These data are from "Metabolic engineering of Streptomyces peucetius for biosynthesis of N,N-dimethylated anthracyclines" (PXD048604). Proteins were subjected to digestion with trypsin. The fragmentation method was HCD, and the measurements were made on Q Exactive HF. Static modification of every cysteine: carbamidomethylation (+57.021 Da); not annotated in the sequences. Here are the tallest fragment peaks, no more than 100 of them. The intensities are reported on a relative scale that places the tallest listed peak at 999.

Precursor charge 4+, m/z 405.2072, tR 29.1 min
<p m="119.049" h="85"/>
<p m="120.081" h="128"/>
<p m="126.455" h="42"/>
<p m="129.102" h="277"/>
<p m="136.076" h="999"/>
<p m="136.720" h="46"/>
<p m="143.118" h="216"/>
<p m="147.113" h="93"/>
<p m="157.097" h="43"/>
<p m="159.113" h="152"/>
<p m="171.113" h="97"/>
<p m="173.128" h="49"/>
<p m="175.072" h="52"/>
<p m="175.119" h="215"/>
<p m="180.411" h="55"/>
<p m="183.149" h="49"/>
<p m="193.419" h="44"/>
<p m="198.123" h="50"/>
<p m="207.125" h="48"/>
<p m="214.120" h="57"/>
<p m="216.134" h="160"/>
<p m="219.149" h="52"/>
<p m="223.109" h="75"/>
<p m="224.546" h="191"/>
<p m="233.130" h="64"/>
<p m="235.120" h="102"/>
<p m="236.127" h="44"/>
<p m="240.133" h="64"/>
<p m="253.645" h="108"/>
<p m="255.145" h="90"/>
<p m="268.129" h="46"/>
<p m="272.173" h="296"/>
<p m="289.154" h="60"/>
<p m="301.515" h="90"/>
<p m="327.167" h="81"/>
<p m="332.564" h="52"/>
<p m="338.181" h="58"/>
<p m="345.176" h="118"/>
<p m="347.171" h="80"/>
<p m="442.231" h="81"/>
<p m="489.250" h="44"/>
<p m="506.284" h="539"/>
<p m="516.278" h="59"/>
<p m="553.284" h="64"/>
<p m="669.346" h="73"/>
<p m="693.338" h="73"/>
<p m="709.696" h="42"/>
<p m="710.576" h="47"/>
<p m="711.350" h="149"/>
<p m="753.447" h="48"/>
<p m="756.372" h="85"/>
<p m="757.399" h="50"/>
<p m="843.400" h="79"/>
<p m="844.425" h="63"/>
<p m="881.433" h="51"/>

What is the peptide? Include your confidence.
SKEPYGLSSYPHPR
Assignment confidence: 0.99
Alternative assignments: none in contention

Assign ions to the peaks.
y1 175.119
y2 272.173
y4 506.284
y4++ 253.645
y5 669.346
y6 756.372
y7 843.400
b2 216.134
b3 345.176
b4 442.231
y2-NH3 255.145
y4-NH3 489.250
y12-NH3++ 693.338
b2-H2O 198.123
b3-H2O 327.167
b7-H2O 757.399
b8-H2O 844.425
internal GL-CO 143.118
internal GL 171.113
internal SS 175.072
internal PH-CO 207.125
internal PH 235.120
Imm-Y 136.076

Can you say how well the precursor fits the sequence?
theoretical_mz=405.2060; error=+3.1 ppm.